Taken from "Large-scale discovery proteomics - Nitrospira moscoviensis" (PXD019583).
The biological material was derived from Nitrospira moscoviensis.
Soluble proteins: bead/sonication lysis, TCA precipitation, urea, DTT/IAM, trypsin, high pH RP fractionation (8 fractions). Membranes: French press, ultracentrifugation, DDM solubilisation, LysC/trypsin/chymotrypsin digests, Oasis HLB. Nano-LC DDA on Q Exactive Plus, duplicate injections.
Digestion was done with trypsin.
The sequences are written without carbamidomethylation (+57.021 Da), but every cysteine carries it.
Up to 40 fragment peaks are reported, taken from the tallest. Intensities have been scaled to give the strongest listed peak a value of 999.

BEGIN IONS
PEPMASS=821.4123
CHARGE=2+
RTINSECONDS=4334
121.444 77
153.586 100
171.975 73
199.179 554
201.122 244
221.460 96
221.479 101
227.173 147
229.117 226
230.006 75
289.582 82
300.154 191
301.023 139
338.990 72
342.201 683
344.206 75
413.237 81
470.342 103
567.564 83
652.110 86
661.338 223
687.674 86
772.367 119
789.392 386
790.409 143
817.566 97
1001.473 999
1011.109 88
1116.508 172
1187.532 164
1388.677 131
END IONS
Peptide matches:
1) LIDLADPDQPFNAGR, probability 99%
PTMs: none
Calculated monoisotopic mass: 1640.8158 Da
Intensity explained: 71%
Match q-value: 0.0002
Protein's organism: Nitrospira moscoviensis
Residues whose order the peaks leave open: P7-D8, P10-R15
Annotation: y6+ 661.338; y7+ 789.392; y9+ 1001.473; y10+ 1116.508; y11+ 1187.532; b2+ 227.173; b3+ 342.201; y7-NH3+ 772.367; a2+ 199.179; internal ID-CO 201.122; internal ID 229.117; internal DLA 300.154; internal IDLA 413.237